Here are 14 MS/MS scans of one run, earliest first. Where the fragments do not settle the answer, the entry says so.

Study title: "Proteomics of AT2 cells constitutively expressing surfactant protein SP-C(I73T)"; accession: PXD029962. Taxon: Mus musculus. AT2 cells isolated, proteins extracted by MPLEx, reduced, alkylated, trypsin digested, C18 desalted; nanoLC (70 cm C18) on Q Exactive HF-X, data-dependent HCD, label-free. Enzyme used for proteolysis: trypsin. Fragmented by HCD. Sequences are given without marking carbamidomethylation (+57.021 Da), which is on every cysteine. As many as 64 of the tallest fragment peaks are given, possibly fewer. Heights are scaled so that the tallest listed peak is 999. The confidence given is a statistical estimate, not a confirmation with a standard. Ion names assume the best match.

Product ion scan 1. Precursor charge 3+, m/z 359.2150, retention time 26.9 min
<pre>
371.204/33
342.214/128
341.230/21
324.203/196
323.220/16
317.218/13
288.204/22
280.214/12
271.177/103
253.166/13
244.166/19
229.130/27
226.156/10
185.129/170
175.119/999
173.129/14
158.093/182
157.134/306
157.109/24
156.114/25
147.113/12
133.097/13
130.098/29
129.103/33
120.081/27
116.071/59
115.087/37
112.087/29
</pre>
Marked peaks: no ion series assigned
Best match: no peptide assigned
Neutral mass: 1074.623 Da

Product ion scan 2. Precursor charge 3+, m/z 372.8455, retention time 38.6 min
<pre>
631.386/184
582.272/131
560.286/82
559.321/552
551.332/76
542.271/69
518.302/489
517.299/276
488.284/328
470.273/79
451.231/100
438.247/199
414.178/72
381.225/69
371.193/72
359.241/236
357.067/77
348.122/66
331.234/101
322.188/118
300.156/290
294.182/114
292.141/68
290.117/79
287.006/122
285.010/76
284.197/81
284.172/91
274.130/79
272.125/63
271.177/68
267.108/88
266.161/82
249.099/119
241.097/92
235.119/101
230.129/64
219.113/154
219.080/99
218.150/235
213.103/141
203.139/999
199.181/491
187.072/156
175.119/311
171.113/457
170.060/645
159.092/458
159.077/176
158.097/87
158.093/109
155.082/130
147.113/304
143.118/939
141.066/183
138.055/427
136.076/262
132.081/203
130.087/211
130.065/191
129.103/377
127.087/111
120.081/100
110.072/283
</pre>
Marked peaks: 147.113 is y1 +K | 284.172 is y2 +H | 381.225 is y3 +P | 438.247 is y4 +G | 551.332 is y5 +L | 300.156 is y8³⁺ +AM[Oxidation]E | 219.080 is b2 +AM[Oxidation] | 290.117 is b3 +A | 129.103 is y1-H2O | 130.087 is y1-NH3 | 266.161 is y2-H2O | 155.082 is b2-CH4SO | 110.072 is imm(H)
Best match: AM[Oxidation]AM[Oxidation]ELGPHK
Match probability: 0.90
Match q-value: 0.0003 | Protein match: Carbonyl reductase [NADPH] 2 (Cbr2, P08074) | Protein's organism: Mus musculus | Neutral mass: 1115.515 Da

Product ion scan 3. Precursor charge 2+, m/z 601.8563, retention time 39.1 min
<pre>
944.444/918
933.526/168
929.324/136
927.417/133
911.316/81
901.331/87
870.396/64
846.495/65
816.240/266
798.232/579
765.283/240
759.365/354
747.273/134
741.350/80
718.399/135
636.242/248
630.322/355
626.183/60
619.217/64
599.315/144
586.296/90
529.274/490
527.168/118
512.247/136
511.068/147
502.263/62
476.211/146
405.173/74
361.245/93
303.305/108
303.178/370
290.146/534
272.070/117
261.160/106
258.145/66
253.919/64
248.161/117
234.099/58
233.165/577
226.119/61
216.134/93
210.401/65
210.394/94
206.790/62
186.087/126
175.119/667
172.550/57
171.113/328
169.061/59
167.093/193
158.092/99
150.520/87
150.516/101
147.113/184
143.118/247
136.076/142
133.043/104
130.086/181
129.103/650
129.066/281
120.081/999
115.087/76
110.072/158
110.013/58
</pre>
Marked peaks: 147.113 is y1 +K | 248.161 is y2 +T | 361.245 is y3 +L | 718.399 is y6 +VEE | 846.495 is y7 +K | 933.526 is y8 +S | 171.113 is b2 +VA | 129.103 is y1-H2O | 130.086 is y1-NH3 | 143.118 is a2
Best match: VAVSKVEELTK
Match probability: 0.90
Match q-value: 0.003 | Protein match: Sodium channel and clathrin linker 1 (Sclt1, G5E861) | Protein's organism: Mus musculus | Neutral mass: 1201.698 Da

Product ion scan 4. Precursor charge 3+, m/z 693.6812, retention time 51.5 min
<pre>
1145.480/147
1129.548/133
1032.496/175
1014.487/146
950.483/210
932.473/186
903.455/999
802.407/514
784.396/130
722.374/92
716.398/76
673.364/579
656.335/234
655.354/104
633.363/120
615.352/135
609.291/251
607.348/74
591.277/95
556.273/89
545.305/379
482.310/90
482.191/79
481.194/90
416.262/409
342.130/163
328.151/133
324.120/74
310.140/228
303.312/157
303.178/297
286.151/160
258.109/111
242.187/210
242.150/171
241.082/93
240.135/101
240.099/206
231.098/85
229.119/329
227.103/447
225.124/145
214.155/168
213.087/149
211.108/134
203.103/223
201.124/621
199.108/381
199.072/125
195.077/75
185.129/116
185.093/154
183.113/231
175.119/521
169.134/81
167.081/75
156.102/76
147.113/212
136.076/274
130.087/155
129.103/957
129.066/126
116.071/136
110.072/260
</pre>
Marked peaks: 175.119 is y1 +R | 303.178 is y2 +Q | 416.262 is y3 +L | 545.305 is y4 +E | 673.364 is y5 +Q | 802.407 is y6 +E | 903.455 is y7 +T | 1032.496 is y8 +E | 1129.548 is y9 +P | 229.119 is b2 +EV | 633.363 is b5 +IKY | 950.483 is b8 +TTD | 286.151 is y2-NH3 | 655.354 is y5-H2O | 656.335 is y5-NH3 | 784.396 is y6-H2O | 1014.487 is y8-H2O | 556.273 is y9-H2O²⁺ | 211.108 is b2-H2O | 615.352 is b5-H2O | 716.398 is b6-H2O | 932.473 is b8-H2O | 201.124 is a2 | 185.093 is DP-CO internal | 199.108 is PE-CO internal | 203.103 is TT internal | 213.087 is DP internal | 214.155 is LQ-CO internal | 227.103 is PE internal | 231.098 is ET internal | 240.099 is EQ-H2O internal | 242.150 is LQ internal | 242.187 is IK internal | 258.109 is EQ internal | 310.140 is PET-H2O internal | 324.120 is DPE-H2O internal | 328.151 is PET internal | 342.130 is DPE internal | 481.194 is YTTD internal | 136.076 is imm(Y)
Best match: EVIKYTTDPETEQELQR
Match probability: 0.99
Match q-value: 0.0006 | Protein match: Periplakin (Ppl, Q9R269) | Protein's organism: Mus musculus | Neutral mass: 2078.022 Da

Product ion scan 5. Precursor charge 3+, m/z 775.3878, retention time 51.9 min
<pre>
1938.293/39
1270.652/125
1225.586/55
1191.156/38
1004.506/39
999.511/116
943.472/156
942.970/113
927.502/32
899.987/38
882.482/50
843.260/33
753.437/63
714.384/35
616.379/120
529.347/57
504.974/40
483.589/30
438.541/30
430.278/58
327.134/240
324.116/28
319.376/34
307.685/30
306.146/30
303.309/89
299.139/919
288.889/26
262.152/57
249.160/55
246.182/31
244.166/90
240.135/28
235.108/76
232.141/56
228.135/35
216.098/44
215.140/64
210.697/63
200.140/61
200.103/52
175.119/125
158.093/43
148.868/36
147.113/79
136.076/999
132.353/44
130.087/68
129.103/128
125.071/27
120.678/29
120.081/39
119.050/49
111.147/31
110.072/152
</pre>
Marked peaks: 175.119 is y1 +R | 232.141 is y2 +G | 430.278 is y4 +VV | 529.347 is y5 +V | 616.379 is y6 +S | 753.437 is y7 +H | 882.482 is y8 +E | 1270.652 is y11 +PQY | 942.970 is y16²⁺ | 999.511 is y17²⁺ +L | 327.134 is b2 +YY | 158.093 is y1-NH3 | 299.139 is a2 | 110.072 is imm(H) | 136.076 is imm(Y) | 943.472 is y16²⁺ 13C
Best match: YYLSNQERPQYEHSVVVGR
Match probability: 0.99
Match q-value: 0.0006 | Protein match: SEC14-like protein 4 (Sec14l4, Q8R0F9) | Protein's organism: Mus musculus | Neutral mass: 2323.142 Da

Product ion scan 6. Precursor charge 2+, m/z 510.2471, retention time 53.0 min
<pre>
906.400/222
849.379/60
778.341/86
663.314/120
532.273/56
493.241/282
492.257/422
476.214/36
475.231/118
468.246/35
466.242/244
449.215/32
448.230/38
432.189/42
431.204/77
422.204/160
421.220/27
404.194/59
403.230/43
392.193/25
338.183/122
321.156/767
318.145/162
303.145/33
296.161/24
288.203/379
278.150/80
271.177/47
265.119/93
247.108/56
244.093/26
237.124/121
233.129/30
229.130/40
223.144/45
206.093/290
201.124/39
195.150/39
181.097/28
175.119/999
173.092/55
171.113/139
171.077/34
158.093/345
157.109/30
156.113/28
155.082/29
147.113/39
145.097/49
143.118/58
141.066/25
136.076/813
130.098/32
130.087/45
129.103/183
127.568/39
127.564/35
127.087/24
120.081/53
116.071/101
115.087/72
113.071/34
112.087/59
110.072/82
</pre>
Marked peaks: 175.119 is y1 +R | 288.203 is y2 +L | 403.230 is y3 +D | 532.273 is y4 +E | 663.314 is y5 +M | 778.341 is y6 +D | 849.379 is y7 +A | 906.400 is y8 +G | 171.113 is b2 +LG | 157.109 is y1-H2O | 158.093 is y1-NH3 | 271.177 is y2-NH3 | 143.118 is a2 | 244.093 is GAD internal | 112.087 is imm(R-NH3)
Best match: LGADMEDLR
Match probability: 0.99
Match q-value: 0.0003 | Protein match: Apolipoprotein E (Apoe, P08226) | Protein's organism: Mus musculus | Neutral mass: 1018.480 Da

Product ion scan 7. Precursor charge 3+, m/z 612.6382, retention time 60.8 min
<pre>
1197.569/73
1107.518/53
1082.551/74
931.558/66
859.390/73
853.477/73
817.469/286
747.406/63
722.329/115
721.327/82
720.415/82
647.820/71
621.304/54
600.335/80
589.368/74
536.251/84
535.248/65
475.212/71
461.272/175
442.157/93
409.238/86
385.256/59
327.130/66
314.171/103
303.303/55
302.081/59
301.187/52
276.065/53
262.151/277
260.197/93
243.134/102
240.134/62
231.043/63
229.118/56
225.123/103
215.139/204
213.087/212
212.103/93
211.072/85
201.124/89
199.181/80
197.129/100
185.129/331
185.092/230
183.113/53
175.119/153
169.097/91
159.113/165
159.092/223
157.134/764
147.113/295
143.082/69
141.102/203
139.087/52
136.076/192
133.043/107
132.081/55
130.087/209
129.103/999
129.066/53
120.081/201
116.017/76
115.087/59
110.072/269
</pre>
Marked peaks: 147.113 is y1 +K | 260.197 is y2 +L | 461.272 is y4 +SN | 589.368 is y5 +K | 853.477 is y7 +TY | 1082.551 is y9 +ND | 1197.569 is y10 +D | 647.820 is y11²⁺ +P | 185.129 is b2 +AL | 314.171 is b3 +E | 129.103 is y1-H2O | 130.087 is y1-NH3 | 157.134 is a2 | 327.130 is PDN internal | 442.157 is DPDN internal | 136.076 is imm(Y)
Best match: ALELDPDNDTYKSNLK
Match probability: 0.99
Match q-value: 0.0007 | Protein match: Small glutamine-rich tetratricopeptide repeat-containing protein alpha (Sgta, Q8BJU0) | Protein's organism: Mus musculus | Neutral mass: 1834.893 Da

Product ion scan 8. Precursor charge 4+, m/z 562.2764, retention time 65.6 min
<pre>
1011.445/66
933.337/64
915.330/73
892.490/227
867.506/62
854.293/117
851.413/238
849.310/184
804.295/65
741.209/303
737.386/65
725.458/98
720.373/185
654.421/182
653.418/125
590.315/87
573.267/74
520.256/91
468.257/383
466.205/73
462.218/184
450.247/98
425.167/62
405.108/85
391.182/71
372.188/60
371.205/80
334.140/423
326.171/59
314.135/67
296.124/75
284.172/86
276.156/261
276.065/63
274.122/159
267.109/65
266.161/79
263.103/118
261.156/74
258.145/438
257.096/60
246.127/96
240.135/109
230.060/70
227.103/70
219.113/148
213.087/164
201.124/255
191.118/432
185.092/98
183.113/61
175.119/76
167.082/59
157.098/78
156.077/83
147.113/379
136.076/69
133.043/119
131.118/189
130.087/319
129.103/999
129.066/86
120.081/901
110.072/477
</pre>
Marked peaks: 147.113 is y1 +K | 284.172 is y2 +H | 371.205 is y3 +S | 468.257 is y4 +P | 892.490 is y8 | 219.113 is b2 +AF | 334.140 is b3 +D | 129.103 is y1-H2O | 130.087 is y1-NH3 | 266.161 is y2-H2O | 450.247 is y4-H2O | 191.118 is a2 | 296.124 is PDT-H2O internal | 314.135 is PDT internal | 326.171 is DLP internal | 466.205 is AQEH internal | 110.072 is imm(H) | 120.081 is imm(F)
Best match: AFDLPDTEAQEHPEVVPSHK
Match probability: 0.90
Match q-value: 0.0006 | Protein match: Chloride channel CLIC-like protein 1 (Clcc1, Q99LI2) | Protein's organism: Mus musculus | Neutral mass: 2245.076 Da

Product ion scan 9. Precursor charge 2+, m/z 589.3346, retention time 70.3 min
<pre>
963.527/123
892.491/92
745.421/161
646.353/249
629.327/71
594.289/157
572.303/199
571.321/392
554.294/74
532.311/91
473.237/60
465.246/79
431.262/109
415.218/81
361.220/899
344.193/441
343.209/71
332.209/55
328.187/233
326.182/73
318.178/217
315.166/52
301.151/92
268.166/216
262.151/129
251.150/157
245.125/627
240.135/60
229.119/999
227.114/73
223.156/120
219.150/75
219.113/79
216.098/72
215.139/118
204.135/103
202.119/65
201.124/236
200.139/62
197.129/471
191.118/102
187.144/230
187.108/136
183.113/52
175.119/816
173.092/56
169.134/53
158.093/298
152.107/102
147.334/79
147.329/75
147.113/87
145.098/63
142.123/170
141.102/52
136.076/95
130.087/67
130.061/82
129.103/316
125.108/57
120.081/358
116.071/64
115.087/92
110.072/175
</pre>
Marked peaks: 147.113 is y1 +K | 204.135 is y2 +G | 318.178 is y3 +N | 431.262 is y4 +L | 745.421 is y7 +VNT | 892.491 is y8 +F | 963.527 is y9 +A | 215.139 is b2 +LT | 532.311 is b5 +AFV | 646.353 is b6 +N | 129.103 is y1-H2O | 130.087 is y1-NH3 | 187.108 is y2-NH3 | 301.151 is y3-NH3 | 315.166 is y6-NH3²⁺ | 197.129 is b2-H2O | 268.166 is b3-H2O | 629.327 is b6-NH3 | 187.144 is a2 | 120.081 is imm(F)
Best match: LTAFVNTLNGK
Match probability: 0.99
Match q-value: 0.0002 | Protein match: 26S proteasome non-ATPase regulatory subunit 4 (Psmd4, O35226) | Protein's organism: Mus musculus | Neutral mass: 1176.655 Da

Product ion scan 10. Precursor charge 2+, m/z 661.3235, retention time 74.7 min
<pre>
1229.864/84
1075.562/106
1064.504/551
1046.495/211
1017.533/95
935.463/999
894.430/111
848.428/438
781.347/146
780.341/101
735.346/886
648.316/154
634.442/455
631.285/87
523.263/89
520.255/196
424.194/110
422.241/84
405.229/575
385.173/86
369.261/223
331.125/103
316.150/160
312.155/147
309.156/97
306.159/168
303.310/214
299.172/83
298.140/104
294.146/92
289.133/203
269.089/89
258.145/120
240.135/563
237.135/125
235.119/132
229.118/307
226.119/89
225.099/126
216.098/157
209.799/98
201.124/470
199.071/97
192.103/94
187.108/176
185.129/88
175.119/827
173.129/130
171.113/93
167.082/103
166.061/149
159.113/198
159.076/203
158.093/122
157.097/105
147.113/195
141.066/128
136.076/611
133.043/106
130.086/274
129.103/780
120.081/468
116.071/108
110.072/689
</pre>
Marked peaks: 175.119 is y1 +R | 306.159 is y2 +M | 405.229 is y3 +V | 520.255 is y4 +D | 648.316 is y5 +Q | 735.346 is y6 +S | 848.428 is y7 +L | 935.463 is y8 +S | 1064.504 is y9 +E | 159.076 is b2 +AS | 258.145 is b3 +V | 158.093 is y1-NH3 | 289.133 is y2-NH3 | 631.285 is y5-NH3 | 1046.495 is y9-H2O | 141.066 is b2-H2O | 240.135 is b3-H2O | 159.113 is SV-CO internal | 173.129 is SL-CO internal | 187.108 is SV internal | 201.124 is SL internal | 216.098 is SQ internal | 229.118 is VE internal | 298.140 is SVE-H2O internal | 316.150 is SVE internal | 331.125 is SQD internal
Best match: ASVESLSQDVMR
Match probability: 0.90
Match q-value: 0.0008 | Protein match: Vacuolar protein sorting-associated protein 52 homolog (Vps52, Q8C754) | Protein's organism: Mus musculus | Neutral mass: 1320.632 Da

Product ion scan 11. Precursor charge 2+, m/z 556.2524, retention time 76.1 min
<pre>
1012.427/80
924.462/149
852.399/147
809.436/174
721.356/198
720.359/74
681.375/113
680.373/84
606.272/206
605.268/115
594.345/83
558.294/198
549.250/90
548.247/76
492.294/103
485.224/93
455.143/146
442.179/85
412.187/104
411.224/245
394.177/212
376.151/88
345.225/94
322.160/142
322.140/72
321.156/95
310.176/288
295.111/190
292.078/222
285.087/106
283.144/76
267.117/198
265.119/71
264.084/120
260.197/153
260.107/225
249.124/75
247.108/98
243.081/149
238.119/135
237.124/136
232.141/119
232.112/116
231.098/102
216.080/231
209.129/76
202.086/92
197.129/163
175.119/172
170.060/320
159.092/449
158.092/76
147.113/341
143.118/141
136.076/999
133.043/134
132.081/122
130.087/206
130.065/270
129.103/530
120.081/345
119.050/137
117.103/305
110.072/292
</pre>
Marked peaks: 147.113 is y1 +K | 310.176 is y2 +Y | 411.224 is y3 +T | 558.294 is y4 +F | 721.356 is y5 +Y | 852.399 is y6 +M | 1012.427 is y7 +C | 260.107 is b2 +VC | 129.103 is y1-H2O | 130.087 is y1-NH3 | 232.112 is a2 | 394.177 is YFT-H2O internal | 412.187 is YFT internal | 442.179 is MYF internal | 455.143 is CMY internal | 120.081 is imm(F) | 133.043 is imm(C(cam)) | 136.076 is imm(Y)
Best match: VCMYFTYK
Match probability: 0.99
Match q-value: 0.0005 | Protein match: Elongin-C (Eloc, P83940) | Protein's organism: Mus musculus | Neutral mass: 1110.490 Da

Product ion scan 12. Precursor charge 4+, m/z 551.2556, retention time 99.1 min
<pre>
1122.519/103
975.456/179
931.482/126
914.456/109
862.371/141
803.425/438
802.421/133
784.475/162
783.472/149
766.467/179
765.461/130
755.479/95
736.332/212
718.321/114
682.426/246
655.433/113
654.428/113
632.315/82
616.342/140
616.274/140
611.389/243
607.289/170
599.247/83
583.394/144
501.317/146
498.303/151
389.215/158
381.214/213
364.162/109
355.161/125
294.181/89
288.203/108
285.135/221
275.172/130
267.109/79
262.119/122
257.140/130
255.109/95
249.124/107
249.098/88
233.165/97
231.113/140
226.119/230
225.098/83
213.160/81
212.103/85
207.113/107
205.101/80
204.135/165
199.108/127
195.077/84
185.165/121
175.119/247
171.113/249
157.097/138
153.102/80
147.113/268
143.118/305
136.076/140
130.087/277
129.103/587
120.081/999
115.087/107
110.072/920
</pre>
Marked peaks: 147.113 is y1 +K | 294.181 is y2 +F | 381.214 is y3 +S | 632.315 is y5 +NH | 862.371 is y7 +DD | 975.456 is y8 +L | 1122.519 is y9 +F | 199.108 is b2 +TP | 129.103 is y1-H2O | 130.087 is y1-NH3 | 171.113 is a2 | 355.161 is PQE internal | 364.162 is PEH internal | 616.274 is PQEFN internal | 110.072 is imm(H) | 120.081 is imm(F)
Best match: TPQEFNPEHFLDDNHSFK
Match probability: 0.90
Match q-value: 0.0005 | Protein match: Cytochrome P450 2F2 (Cyp2f2, P33267) | Protein's organism: Mus musculus | Neutral mass: 2200.993 Da

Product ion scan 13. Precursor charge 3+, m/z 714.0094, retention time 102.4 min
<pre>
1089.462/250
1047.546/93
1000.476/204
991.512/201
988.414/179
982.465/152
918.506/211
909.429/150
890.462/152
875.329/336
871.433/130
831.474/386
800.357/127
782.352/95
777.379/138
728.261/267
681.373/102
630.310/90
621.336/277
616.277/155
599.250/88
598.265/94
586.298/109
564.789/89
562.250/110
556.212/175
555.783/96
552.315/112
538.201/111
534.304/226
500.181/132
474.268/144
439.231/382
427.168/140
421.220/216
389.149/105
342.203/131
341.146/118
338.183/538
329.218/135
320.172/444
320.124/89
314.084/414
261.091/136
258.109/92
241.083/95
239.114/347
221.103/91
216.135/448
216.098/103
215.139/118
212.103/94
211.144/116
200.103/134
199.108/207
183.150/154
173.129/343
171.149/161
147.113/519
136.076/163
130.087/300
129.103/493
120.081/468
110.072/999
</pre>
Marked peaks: 147.113 is y1 +K | 474.268 is y4 +NNV | 621.336 is y5 +F | 831.474 is y7 +PL | 918.506 is y8 +S | 1047.546 is y9 +E | 216.098 is b2 +QS | 129.103 is y1-H2O | 130.087 is y1-NH3 | 616.277 is b6-H2O | 120.081 is imm(F)
Best match: QSSMTVMEAQESPLFNNVK
Match probability: 0.90
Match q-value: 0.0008 | Protein match: Vacuolar protein-sorting-associated protein 25 (Vps25, Q9CQ80) | Protein's organism: Mus musculus | Neutral mass: 2139.006 Da

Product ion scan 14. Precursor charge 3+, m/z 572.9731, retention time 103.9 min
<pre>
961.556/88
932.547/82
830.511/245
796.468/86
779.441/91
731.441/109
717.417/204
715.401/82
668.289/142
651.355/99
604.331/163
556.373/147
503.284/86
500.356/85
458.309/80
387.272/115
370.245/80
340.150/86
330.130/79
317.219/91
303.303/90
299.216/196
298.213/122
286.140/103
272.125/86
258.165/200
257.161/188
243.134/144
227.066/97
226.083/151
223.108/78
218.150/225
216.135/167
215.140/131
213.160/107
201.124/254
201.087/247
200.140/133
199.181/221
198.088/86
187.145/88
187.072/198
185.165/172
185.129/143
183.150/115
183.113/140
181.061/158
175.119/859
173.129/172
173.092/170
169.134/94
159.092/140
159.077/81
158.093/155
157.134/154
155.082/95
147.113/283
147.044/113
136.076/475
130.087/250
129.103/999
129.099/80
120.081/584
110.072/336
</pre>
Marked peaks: 147.113 is y1 +K | 218.150 is y2 +A | 317.219 is y3 +V | 503.284 is y5 +GE | 604.331 is y6 +T | 717.417 is y7 +L | 932.547 is y9 +SK | 129.103 is y1-H2O | 130.087 is y1-NH3 | 200.140 is y2-H2O | 201.124 is y2-NH3 | 226.083 is b2-H2O | 227.066 is b2-NH3 | 340.150 is b3-NH3 | 668.289 is b6-H2O
Best match: QDLEAEVSKLTGEVAK
Match probability: 0.90
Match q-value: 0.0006 | Protein match: Protein diaphanous homolog 1 (Diaph1, O08808) | Protein's organism: Mus musculus | Neutral mass: 1715.897 Da